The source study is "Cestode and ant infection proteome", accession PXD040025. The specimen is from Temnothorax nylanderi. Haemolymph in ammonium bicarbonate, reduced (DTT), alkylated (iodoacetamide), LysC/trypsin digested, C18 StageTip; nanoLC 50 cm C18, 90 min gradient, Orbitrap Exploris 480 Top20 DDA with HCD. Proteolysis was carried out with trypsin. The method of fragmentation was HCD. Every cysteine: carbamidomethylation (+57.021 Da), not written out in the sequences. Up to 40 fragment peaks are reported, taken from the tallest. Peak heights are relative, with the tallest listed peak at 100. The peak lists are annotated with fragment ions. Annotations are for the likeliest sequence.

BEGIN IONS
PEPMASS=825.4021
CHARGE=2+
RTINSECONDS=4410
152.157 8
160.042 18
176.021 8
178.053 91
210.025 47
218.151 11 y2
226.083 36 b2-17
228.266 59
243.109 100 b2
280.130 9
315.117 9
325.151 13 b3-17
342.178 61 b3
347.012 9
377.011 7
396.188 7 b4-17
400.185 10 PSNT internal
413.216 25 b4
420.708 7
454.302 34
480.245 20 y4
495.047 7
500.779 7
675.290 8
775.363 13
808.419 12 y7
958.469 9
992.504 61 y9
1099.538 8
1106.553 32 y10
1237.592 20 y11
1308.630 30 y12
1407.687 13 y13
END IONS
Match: NQVAMNPSNTIFDAK
Estimated confidence: 99%
Not ruled out: none
PTMs: none; Chemical formula: C70H112N20O24S; Monoisotopic mass: 1648.7879 Da; Error: +1.1 ppm; Intensity explained: 56%; Backbone bonds with an ion: 8 of 14; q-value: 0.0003; Stretches of unproven order: N1-Q2, P7-S8, N9-I11, F12-D13, A14-K15